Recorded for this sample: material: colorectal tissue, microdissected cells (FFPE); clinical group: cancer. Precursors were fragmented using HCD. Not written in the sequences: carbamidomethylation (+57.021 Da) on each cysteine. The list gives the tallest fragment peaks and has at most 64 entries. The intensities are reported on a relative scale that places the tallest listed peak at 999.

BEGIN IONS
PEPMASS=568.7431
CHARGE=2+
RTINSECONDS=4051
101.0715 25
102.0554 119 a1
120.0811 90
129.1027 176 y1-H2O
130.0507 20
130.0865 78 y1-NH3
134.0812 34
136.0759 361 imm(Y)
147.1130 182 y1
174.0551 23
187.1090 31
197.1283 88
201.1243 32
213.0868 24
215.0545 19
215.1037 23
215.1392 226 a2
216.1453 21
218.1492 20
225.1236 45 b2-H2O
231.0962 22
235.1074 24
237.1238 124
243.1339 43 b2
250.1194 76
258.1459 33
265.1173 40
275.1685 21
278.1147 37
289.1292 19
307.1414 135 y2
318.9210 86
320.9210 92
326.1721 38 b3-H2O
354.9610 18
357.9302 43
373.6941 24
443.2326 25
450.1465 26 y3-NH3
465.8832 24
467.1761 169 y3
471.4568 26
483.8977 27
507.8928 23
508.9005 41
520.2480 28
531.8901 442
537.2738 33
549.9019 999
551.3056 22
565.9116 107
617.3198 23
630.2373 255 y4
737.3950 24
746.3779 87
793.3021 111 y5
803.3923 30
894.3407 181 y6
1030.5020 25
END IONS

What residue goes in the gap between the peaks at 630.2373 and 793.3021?
The interval measures 163.0648 and matches tyrosine (Y), residue mass 163.0633.

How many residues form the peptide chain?
8 amino acid residues.

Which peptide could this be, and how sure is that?
ELTYYCCK (99%)

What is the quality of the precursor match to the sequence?
The theoretical value, m/z 568.7412, yields a relative error of +3.4 ppm.

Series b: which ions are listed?
b2.

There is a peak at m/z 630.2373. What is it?
m/z 630.2373 represents y4, namely the last 4 residues (YCCK), charge 1+.

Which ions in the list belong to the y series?
y1, y2, y3, y4, y5 and y6.